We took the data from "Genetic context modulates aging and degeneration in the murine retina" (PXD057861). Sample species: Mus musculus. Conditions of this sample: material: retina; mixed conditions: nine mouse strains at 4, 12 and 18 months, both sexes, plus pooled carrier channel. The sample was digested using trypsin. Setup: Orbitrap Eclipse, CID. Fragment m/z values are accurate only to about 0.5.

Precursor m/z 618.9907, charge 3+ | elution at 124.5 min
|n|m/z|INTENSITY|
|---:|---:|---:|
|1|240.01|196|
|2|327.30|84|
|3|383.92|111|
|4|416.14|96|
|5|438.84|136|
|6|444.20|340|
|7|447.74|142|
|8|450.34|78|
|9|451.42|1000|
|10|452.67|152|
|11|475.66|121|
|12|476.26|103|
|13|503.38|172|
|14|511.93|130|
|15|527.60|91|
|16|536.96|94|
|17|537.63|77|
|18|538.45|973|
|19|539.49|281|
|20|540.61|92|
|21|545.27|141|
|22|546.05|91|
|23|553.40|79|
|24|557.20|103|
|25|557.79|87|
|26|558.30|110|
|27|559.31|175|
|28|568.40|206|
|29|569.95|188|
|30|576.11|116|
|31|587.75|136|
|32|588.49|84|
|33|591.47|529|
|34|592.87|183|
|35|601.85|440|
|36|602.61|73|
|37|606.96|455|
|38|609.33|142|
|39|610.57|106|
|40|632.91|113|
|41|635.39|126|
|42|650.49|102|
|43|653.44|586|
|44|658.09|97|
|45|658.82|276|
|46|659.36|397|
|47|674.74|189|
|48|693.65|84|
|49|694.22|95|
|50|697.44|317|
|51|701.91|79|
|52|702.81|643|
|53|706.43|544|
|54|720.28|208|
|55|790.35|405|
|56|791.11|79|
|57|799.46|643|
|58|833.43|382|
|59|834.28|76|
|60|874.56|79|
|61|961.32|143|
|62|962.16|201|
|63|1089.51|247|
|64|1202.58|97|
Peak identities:
327.30 → y_3++
383.92 → y_4++
444.20 → b_3
451.42 → y_1
511.93 → y_6++
538.45 → y_2
539.49 → y_2 13C
545.27 → b_8++
568.40 → y_7++
592.87 → b_9-H2O++
601.85 → b_9++
632.91 → y_8++
635.39 → y_3-H2O
650.49 → b_10-H2O++
653.44 → y_3
659.36 → b_10++
702.81 → b_11++
706.43 → y_9++
720.28 → b_5
799.46 → y_10++
833.43 → b_6
834.28 → b_6 13C
1089.51 → b_8
1202.58 → b_9
Potential peptides:
#1 (ac)-SQWFELQQLDSK(tmtpro), probability 99%
Molecular formula: C78[13C]7H128N18[15N]2O26
Theoretical neutral mass: 1853.9484 Da
Mass error: +1.0 ppm
Matched intensity: 57%
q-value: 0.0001
Protein match: Signal transducer and activator of transcription 1 (Stat1, P42225)
Residues: 2-13